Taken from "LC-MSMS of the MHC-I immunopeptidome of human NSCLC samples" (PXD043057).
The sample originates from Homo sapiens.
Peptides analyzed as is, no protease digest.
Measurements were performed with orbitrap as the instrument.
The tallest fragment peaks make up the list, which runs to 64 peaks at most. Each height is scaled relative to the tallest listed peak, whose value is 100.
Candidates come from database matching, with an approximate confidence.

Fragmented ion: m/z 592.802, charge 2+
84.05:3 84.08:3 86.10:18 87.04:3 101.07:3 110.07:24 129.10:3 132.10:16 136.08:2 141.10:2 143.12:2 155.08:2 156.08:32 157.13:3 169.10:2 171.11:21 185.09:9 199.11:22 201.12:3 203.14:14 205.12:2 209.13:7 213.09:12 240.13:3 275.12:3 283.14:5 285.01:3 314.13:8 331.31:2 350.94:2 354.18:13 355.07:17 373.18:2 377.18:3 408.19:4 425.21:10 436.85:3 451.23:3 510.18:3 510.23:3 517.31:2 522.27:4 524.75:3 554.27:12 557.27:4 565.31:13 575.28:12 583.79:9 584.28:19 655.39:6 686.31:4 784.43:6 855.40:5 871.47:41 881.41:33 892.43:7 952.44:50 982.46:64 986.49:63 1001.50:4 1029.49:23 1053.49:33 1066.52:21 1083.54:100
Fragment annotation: 132.10 = y(1) +L | 203.14 = y(2) +A | 655.39 = y(6) | 784.43 = y(7) +E | 871.47 = y(8) +S | 986.49 = y(9) +D | 1083.54 = y(10) +P | 199.11 = b(2) +TP | 314.13 = b(3) +D | 686.31 = b(6) +SER | 982.46 = b(9) +PAQ | 1053.49 = b(10) +A | 1066.52 = y(10)-NH3 | 171.11 = a(2) | 583.79 = p-H2O++ | 584.28 = p-NH3++ | 141.10 = int PA-CO | 169.10 = int PA | 185.09 = int PD-CO | 213.09 = int PD | 373.18 = int SER | 84.05 = imm E-H2O | 86.10 = imm L/I | 101.07 = imm Q
Best candidate: TPDSERPAQAL
Confidence: 99%
Not ruled out: none in contention
Molecular formula: C49H81N15O19; Calculated mass: 1183.5833 Da; Intensity explained: 60%; Backbone bonds with an ion: 8 of 10; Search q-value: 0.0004; Protein: Ral GTPase-activating protein subunit beta (RALGAPB, Q86X10); Organism: Homo sapiens; Order not fixed by the main ion series: P7-Q9